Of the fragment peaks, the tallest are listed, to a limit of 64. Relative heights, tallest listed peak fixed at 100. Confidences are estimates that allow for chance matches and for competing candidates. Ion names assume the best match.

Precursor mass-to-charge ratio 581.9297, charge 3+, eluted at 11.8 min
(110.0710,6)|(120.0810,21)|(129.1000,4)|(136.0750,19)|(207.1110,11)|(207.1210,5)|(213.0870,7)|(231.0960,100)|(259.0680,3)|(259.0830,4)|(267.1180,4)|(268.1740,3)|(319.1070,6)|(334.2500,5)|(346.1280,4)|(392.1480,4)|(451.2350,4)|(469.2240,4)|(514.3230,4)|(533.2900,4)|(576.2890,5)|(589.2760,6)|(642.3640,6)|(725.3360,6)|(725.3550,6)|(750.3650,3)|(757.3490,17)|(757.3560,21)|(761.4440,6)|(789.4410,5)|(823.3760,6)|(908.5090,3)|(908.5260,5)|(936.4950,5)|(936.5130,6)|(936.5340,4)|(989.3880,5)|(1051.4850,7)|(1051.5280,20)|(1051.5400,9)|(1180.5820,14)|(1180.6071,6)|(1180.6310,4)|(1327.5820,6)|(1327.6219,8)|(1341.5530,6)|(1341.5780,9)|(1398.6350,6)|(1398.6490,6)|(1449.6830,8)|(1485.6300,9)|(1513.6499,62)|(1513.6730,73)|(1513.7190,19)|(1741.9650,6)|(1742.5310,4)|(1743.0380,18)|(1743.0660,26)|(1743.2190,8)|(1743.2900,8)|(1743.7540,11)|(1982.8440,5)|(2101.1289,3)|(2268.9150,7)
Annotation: 231.0960 [y2], 346.1280 [y3], 514.3230 [b4], 642.3640 [b5], 789.4410 [b6], 936.5130 [b7], 1051.5280 [b8], 1180.5820 [b9], 1327.6219 [b10], 1398.6490 [b11], 1513.6730 [b12], 757.3490 [b12++], 213.0870 [y2-H2O], 268.1740 [b2-NH3], 1449.6830 [b12-CH4SO], 761.4440 [a6], 908.5090 [a7], 1743.7540 [prec], 392.1480 [FDE internal], 120.0810 [F immonium]
Assignment: RKTQQFFDEM[Oxidation]ADPD
How sure: 0.99
Next best: none
Modifications: oxidation on M10 | Calculated mass: 1742.7570 Da | Error: +5.9 ppm | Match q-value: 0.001 | Observed mass: 1742.767 Da | Order not fixed by the main ion series: R1-Q4, P13-D14

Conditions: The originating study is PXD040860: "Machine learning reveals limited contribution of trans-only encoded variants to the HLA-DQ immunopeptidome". The sample is from Homo sapiens. The sample: run type: fraction series; strain: IHW09061; material: HLA-homozygous B lymphoblastoid cells; medium: RPMI with 15% fetal bovine serum and sodium pyruvate; extract: HLA-DQ-bound peptides (SPVL3 antibody affinity eluate); fraction: RP-HPLC fraction 20. Proteolytic digestion was not part of the sample preparation. Spectra from TripleTOF 5600.